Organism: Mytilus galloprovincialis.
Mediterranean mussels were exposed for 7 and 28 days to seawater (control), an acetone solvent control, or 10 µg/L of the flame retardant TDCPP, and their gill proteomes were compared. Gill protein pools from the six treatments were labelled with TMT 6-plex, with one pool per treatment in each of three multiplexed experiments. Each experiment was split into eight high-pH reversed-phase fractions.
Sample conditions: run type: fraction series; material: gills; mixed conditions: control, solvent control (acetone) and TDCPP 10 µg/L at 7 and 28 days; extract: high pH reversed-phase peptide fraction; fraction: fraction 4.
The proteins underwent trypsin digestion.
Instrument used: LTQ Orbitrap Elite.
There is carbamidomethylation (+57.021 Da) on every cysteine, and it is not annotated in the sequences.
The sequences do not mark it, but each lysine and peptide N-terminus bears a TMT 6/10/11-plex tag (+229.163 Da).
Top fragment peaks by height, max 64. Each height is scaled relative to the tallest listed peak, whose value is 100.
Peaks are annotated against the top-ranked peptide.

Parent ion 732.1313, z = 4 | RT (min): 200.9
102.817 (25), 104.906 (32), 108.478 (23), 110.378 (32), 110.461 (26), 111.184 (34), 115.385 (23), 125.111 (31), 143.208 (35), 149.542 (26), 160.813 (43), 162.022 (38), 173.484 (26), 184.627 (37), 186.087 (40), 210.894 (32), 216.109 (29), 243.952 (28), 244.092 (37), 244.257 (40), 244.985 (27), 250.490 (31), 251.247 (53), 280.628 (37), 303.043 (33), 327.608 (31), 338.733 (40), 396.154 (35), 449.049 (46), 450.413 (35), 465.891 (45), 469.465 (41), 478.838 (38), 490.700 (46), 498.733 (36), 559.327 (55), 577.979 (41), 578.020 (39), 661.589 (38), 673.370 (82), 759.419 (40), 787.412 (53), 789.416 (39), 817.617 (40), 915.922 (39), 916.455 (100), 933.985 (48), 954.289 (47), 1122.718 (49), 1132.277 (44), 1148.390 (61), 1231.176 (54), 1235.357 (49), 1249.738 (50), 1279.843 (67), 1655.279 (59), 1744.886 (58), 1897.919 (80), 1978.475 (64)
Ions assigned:
m/z 559.327: b3+ +SEL
m/z 673.370: b4+ +N
m/z 787.412: b5+ +N
m/z 916.455: b6+ +E
m/z 789.416: y11-NH3++
m/z 759.419: a5+
Shortlist:
  SELNNEVNAMATEIENLKEYR	60%
Observed mass: 2924.496 Da